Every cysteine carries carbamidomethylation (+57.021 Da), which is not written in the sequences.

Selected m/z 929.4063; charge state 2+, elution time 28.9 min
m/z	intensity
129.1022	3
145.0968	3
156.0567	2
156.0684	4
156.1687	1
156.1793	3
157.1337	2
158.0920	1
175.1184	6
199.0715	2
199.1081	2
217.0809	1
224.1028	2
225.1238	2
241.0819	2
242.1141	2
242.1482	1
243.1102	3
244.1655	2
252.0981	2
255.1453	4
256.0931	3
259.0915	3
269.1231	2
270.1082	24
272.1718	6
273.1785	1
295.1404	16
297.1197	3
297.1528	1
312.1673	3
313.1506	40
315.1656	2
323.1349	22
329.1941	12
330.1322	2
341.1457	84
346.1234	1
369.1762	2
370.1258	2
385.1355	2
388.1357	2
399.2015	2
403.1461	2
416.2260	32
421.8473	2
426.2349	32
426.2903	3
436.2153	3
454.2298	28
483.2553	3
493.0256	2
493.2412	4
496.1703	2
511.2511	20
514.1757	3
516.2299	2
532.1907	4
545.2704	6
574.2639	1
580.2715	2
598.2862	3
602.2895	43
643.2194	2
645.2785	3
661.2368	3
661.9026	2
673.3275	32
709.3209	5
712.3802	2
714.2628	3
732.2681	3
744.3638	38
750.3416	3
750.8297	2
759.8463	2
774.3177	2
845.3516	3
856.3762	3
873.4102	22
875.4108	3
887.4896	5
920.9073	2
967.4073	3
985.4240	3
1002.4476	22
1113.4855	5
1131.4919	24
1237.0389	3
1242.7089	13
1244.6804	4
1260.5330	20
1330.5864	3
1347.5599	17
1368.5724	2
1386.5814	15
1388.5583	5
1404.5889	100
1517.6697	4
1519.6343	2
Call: [Gln->pyro-Glu]-QGTAIGSEEEEAAGESGPR - confident
PTMs: cyclisation to pyroglutamate on the N-terminus; Molecular formula: C74H116N22O34; Theoretical neutral mass: 1856.8024 Da; Explained intensity: 83%; Cleavages seen: 16 of 18; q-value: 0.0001; Measured neutral mass: 1856.798 Da; Residues whose order the peaks leave open: Q1-T3
Identified fragments: 158.0920 (y1-NH3); 175.1184 (y1); 199.0715 (SE-H2O internal); 217.0809 (SE internal); 241.0819 (EE-H2O internal); 242.1141 (a3); 242.1482 (AIG internal); 252.0981 (b3-H2O); 255.1453 (y2-NH3); 259.0915 (EE internal); 270.1082 (b3); 272.1718 (y2); 312.1673 (y3-NH3); 313.1506 (a4); 323.1349 (b4-H2O); 329.1941 (y3); 330.1322 (EEA internal); 341.1457 (b4); 346.1234 (SEE internal); 370.1258 (EEE-H2O internal); 388.1357 (EEE internal); 399.2015 (y4-NH3); 403.1461 (GSEE internal); 416.2260 (y4); 426.2349 (a5); 436.2153 (b5-H2O); 454.2298 (b5); 483.2553 (a6); 493.2412 (b6-H2O); 511.2511 (b6); 545.2704 (y5); 580.2715 (b7-H2O); 598.2862 (b7); 602.2895 (y6); 673.3275 (y7); 709.3209 (b8-H2O); 744.3638 (y8); 750.3416 (y15-H2O++); 750.8297 (y15-NH3++); 856.3762 (b9); 873.4102 (y9); 967.4073 (b10-H2O); 1002.4476 (y10); 1113.4855 (y11-H2O); 1131.4919 (y11); 1260.5330 (y12); 1347.5599 (y13); 1386.5814 (y14-H2O); 1404.5889 (y14); 1517.6697 (y15)

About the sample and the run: The material is from Mus musculus. Conditions of this sample: strain: B16F10; material: cells; genotype: stable expression of TurboID-MFN2; extract: streptavidin pull-down of biotinylated proteins. Proteins were proteolysed with trypsin. The spectra come from Q Exactive, and fragmentation was by HCD.